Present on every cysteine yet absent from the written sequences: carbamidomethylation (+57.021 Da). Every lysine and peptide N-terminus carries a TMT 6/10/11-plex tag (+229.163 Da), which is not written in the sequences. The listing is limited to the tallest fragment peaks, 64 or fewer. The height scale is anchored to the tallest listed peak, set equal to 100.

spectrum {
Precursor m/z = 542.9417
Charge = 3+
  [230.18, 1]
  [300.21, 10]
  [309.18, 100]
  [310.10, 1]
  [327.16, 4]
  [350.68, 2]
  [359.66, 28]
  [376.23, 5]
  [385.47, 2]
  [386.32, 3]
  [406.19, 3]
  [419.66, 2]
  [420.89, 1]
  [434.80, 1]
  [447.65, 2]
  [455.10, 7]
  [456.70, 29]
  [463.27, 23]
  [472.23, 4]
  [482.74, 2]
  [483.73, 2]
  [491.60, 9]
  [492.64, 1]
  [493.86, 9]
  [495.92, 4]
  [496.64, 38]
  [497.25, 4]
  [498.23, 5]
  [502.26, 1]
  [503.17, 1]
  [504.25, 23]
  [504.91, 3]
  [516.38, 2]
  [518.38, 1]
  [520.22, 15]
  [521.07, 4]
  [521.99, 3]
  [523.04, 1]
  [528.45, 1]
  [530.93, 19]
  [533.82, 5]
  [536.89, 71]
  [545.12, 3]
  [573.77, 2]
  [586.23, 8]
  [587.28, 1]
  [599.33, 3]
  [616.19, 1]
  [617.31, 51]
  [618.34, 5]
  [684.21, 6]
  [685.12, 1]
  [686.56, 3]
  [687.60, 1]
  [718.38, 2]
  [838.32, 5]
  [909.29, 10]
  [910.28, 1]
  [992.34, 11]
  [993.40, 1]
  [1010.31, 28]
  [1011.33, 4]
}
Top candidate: GSET(+79.97)PGATPGSK - 55% / GS(+79.97)ETPGATPGSK - 45%
The fragments leave the site open.
Protein: Splicing factor 3B subunit 1 (SF3B1, O75533)
Species: Homo sapiens
Peak labels for the first candidate: 376.23 = y1 | 463.27 = y2 | 520.22 = y3 | 617.31 = y4 | 309.18 = y4^2 | 718.38 = y5 | 359.66 = y5^2 | 472.23 = y8^2 | 684.21 = b4 | 838.32 = b6 | 419.66 = b6^2 | 909.29 = b7 | 455.10 = b7^2 | 1010.31 = b8 | 599.33 = y4-18 | 386.32 = y6-18^2 | 586.23 = b4-98 | 406.19 = b7-98^2 | 992.34 = b8-18 | 456.70 = b8-98^2 | 496.64 = b8-18^2 | 533.82 = b10-98^2 | 536.89 = precursor-18^3 | 521.07 = y3 M+1 | 587.28 = b4-98 M+1 | 618.34 = y4 M+1 | 685.12 = b4 M+1 | 910.28 = b7 M+1 | 993.40 = b8-18 M+1 | 1011.33 = b8 M+1

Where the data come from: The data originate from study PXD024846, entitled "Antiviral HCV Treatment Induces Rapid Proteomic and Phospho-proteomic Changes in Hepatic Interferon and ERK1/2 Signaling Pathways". Sample: Homo sapiens. Conditions of this sample: material: liver biopsy; clinical group: chronic hepatitis C virus infection; treatment: before and after direct-acting antiviral therapy mixed in TMT plex. The instrument was Orbitrap Fusion. Fragments were measured at unit resolution, so match them within 0.5 m/z.